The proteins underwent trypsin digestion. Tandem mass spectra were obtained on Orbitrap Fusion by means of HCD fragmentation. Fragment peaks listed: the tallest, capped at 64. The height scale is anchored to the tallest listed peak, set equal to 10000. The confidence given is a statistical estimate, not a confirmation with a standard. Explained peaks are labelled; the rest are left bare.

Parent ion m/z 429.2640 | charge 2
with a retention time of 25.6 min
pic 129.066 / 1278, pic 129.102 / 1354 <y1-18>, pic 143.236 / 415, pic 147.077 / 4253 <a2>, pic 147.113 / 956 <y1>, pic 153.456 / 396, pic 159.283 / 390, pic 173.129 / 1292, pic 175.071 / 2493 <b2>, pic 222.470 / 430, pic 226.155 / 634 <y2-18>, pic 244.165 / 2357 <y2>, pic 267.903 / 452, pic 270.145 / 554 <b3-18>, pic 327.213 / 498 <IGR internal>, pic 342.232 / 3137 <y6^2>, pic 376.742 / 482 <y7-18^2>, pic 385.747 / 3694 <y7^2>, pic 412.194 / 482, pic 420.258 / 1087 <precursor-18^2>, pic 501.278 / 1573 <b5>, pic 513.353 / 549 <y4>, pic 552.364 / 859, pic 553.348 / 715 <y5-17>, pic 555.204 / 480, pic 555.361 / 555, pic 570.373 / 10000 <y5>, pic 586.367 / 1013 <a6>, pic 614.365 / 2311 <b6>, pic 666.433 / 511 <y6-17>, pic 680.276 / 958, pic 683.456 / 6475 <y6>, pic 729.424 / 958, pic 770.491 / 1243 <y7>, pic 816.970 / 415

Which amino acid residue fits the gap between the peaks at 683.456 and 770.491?
It works out to 87.035, which fits serine (S) (residue mass 87.032).

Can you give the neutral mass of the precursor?
Using (m/z − 1.00728) × 2, the mass is 856.513 Da.

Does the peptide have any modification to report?
Modifications to report: none.

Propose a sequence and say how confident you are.
SSIGRLPK - 0.99